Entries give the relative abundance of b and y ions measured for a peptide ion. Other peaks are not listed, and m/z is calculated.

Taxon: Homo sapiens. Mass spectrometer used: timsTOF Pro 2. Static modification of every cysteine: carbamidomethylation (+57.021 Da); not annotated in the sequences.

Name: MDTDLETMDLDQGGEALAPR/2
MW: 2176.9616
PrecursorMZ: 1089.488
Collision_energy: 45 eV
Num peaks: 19
272.172 19 y2
343.209 58 y3
456.293 39 y4
463.149 34 b4
527.330 16 y5
576.233 16 b5
705.276 100 b6
713.394 73 y7
770.416 21 y8
898.474 36 y9
1013.501 42 y10
1052.391 15 b9
1126.585 34 y11
1165.475 15 b10
1241.612 67 y12
1280.502 21 b11
1372.653 18 y13
1473.700 16 y14
1651.646 31 b15

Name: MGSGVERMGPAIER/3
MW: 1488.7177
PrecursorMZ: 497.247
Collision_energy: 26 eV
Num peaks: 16
276.101 11 b3
304.162 6 y2
417.246 37 y3
465.253 25 y8²⁺
488.283 11 y4
529.774 12 y9²⁺
579.308 15 y10²⁺
585.336 12 y5
607.819 55 y11²⁺
642.357 11 y6
651.335 63 y12²⁺
679.846 100 y13²⁺
773.397 26 y7
905.397 5 b9
1157.609 5 y10
1186.571 10 b12

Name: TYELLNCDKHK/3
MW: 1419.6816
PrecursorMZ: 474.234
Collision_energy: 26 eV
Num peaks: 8
265.118 100 b2
284.172 87 y2
457.729 85 y7²⁺
514.271 44 y8²⁺
578.793 37 y9²⁺
687.324 21 y5
801.367 34 y6
914.451 73 y7

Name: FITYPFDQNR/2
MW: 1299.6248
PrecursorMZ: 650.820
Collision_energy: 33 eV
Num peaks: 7
362.207 41 b3
417.220 36 y3
679.316 33 y5
776.369 100 y6
939.432 61 y7
1040.480 92 y8
1153.564 47 y9

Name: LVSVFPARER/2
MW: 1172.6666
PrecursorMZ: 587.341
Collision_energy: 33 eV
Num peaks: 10
213.160 15 b2
300.192 34 b3
460.263 19 y3
531.300 43 y4
628.353 100 y5
775.421 55 y6
870.520 25 b8
874.489 9 y7
961.521 24 y8
999.562 14 b9

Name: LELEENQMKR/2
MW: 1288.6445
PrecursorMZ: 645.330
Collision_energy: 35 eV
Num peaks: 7
243.134 82 b2
356.218 100 b3
485.261 47 b4
614.303 20 b5
676.356 100 y5
805.398 84 y6
1047.525 22 y8

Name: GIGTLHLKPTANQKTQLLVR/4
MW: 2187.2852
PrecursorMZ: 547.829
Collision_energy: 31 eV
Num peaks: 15
228.134 40 b3
387.271 60 y3
429.282 18 y7²⁺
493.311 76 y8²⁺
500.355 96 y4
585.851 78 y10²⁺
628.414 75 y5
684.902 45 y12²⁺
692.409 36 b7
729.462 100 y6
748.949 38 y13²⁺
857.557 20 y7
1099.658 44 y9
1170.695 44 y10
1368.796 42 y12